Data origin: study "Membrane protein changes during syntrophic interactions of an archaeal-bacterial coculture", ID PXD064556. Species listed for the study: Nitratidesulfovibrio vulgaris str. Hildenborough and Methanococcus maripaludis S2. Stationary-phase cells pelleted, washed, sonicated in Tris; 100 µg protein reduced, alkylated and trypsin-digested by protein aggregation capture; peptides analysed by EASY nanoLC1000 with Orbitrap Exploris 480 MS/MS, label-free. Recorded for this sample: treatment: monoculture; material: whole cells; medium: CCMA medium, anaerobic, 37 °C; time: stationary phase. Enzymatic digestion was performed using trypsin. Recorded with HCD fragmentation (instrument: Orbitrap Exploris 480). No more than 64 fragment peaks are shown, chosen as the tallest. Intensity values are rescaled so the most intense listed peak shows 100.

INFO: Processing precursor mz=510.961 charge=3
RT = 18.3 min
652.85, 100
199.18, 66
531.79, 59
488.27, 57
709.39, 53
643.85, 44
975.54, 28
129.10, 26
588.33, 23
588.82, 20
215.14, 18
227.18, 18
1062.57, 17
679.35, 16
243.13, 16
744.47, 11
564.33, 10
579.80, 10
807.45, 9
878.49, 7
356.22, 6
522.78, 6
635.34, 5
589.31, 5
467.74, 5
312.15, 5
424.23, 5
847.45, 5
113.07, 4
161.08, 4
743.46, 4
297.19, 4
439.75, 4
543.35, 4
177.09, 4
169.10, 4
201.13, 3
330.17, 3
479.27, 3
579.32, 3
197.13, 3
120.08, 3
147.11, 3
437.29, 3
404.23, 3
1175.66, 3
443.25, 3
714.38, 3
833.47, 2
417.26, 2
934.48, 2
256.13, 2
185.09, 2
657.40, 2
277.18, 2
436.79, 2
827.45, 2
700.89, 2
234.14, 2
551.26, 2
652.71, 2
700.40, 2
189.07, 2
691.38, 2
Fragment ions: [(147.11, "y(1)"), (417.26, "y(3)"), (564.33, "y(4)"), (679.35, "y(5)"), (807.45, "y(6)"), (404.23, "y(6) 2+"), (878.49, "y(7)"), (439.75, "y(7) 2+"), (975.54, "y(8)"), (488.27, "y(8) 2+"), (1062.57, "y(9)"), (531.79, "y(9) 2+"), (1175.66, "y(10)"), (588.33, "y(10) 2+"), (652.85, "y(11) 2+"), (709.39, "y(12) 2+"), (227.18, "b(2)"), (356.22, "b(3)"), (129.10, "y(1)-H2O"), (479.27, "y(8)-H2O 2+"), (522.78, "y(9)-H2O 2+"), (579.32, "y(10)-H2O 2+"), (643.85, "y(11)-H2O 2+"), (700.89, "y(12)-NH3 2+"), (199.18, "a(2)"), (169.10, "internal PA"), (185.09, "internal SP"), (201.13, "internal IS"), (215.14, "internal IE-CO"), (243.13, "internal IE"), (256.13, "internal SPA"), (297.19, "internal PAK"), (312.15, "internal EIS-H2O"), (330.17, "internal EIS"), (120.08, "Imm-F")]
Assignment: IIEISPAKDFNRK
ID confidence: very strong
Modifications: none
Theoretical neutral mass: 1529.8566 Da
Neutral mass: 1529.861 Da
Stretches of unproven order: N11-R12